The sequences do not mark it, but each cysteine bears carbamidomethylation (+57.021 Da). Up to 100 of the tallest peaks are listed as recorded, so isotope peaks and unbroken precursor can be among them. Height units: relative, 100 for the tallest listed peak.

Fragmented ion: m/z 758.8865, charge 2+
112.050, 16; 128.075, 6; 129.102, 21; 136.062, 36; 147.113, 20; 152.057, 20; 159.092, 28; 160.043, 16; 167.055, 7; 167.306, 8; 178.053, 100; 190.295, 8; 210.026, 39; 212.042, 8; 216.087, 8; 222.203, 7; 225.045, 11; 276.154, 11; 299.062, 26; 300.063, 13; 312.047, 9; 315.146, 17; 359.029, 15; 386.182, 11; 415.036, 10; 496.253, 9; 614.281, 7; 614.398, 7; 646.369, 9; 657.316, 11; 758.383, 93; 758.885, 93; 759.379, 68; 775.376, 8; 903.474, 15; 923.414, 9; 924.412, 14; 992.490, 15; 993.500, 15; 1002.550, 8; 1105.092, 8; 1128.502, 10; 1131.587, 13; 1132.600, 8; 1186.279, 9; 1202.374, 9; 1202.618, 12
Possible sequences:
1. AGWAEVKQEEIEK, probability 99%
Chemical formula: C67H105N17O23
Monoisotopic mass: 1515.7569 Da
Precursor mass error: +1.0 ppm
Bond coverage: 7 of 12
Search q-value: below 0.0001
Ions assigned:
y1-H2O 129.102
y1 147.113
imm W 159.092
y2 276.154
b3 315.146
b4 386.182
b6 614.281
parent^2 758.885
y6 775.376
y7 903.474
y8 1002.550
y9 1131.587
y9 M+1 1132.600
y10 1202.618

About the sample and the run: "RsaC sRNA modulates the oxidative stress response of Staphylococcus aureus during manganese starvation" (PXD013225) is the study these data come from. Sample species: Staphylococcus aureus. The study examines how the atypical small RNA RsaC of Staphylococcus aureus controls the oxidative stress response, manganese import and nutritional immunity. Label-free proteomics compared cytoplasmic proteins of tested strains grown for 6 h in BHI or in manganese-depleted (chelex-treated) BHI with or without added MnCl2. enzyme=trypsin.